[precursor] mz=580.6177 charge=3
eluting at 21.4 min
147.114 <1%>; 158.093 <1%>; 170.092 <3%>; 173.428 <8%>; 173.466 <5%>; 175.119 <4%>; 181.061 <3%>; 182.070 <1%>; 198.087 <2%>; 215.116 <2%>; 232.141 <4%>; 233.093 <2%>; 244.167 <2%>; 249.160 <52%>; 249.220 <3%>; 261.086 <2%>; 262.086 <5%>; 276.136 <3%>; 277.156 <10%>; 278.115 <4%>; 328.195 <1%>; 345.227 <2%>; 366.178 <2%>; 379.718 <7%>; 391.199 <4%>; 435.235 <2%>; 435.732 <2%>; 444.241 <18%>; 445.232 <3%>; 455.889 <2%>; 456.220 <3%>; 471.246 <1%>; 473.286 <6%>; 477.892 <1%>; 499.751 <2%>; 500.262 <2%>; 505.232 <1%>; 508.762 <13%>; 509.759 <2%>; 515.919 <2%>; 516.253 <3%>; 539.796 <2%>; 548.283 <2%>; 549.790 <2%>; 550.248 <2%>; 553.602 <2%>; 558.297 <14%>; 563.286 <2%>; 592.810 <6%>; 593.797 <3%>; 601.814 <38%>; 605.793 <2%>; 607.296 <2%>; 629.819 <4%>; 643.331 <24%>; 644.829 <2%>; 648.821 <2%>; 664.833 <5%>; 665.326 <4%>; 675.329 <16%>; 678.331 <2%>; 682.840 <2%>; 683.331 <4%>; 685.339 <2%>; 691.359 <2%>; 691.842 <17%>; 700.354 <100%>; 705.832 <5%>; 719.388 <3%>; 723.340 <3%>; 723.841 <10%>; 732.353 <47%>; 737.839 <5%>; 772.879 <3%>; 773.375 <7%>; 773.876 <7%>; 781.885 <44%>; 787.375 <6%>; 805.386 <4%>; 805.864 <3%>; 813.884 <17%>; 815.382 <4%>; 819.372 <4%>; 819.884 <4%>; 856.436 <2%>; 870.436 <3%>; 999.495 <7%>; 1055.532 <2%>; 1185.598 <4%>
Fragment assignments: {"158.093": "y1-17", "175.119": "y1", "215.116": "y2-17", "232.141": "y2", "249.160": "a2", "262.086": "NM[+15.9949] internal", "277.156": "b2", "278.115": "YN internal", "328.195": "y3-17", "345.227": "y3", "379.718": "y6^2", "391.199": "b3", "435.235": "y7-18^2", "435.732": "y7-17^2", "444.241": "y7^2", "473.286": "y4", "499.751": "y8-18^2", "508.762": "y8^2", "558.297": "y9^2", "592.810": "y10-18^2", "601.814": "y10^2", "643.331": "y11-64^2", "675.329": "y11^2", "700.354": "y12-64^2", "723.340": "y12-18^2", "723.841": "y12-17^2", "732.353": "y12^2", "781.885": "y13-64^2", "813.884": "y13^2", "999.495": "y8-17", "1185.598": "y10-17"}
Peptide call: LYNM[+15.9949]SVEEREQLGR
Match probability: 99%
Modified residues: oxidation on M4; Molecular formula: C72H118N22O26S; Error: +0.3 ppm; Share of listed intensity explained: 73%; Bond coverage: 12 of 13; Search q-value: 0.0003; Protein match: Glycosyltransferase, group 1 family protein (HMPREF0397_1952, D5RFG7); Location: 361-374; Protein's organism: Fusobacterium nucleatum

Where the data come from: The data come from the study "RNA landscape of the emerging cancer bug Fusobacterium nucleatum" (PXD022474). Species sampled: Fusobacterium nucleatum subsp. nucleatum ATCC 23726. Conditions of this sample: strain: ATCC 23726. The proteins had been digested by trypsin. Tandem mass spectra were obtained on Orbitrap Fusion by means of HCD fragmentation.